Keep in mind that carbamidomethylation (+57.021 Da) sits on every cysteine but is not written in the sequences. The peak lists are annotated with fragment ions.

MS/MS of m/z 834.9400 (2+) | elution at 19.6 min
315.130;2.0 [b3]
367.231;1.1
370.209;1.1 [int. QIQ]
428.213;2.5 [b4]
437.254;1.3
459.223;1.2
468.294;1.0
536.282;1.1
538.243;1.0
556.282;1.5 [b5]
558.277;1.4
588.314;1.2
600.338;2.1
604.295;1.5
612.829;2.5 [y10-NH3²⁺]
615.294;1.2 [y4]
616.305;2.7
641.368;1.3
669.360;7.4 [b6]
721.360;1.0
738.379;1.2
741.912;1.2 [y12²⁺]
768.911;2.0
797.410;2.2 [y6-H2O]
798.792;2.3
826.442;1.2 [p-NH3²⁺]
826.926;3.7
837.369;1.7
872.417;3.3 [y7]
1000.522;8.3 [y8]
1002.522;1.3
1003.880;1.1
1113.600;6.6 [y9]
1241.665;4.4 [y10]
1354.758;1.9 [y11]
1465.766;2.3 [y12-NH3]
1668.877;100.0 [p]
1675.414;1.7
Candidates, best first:
- GEQIQLKGTVYNYR 99%
Modifications: none; Molecular formula: C74H117N21O23; Error: +1.4 ppm; Matched intensity: 82%; Bonds covered: 7 of 13; Precursor neutral mass: 1667.865 Da

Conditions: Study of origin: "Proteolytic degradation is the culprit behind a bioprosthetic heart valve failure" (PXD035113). The sample originates from Homo sapiens. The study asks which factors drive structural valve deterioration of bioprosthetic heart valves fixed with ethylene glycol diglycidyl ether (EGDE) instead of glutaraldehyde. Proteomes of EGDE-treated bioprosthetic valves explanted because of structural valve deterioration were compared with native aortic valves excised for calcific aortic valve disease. Peptides were generated by digestion with trypsin. The data come from maXis.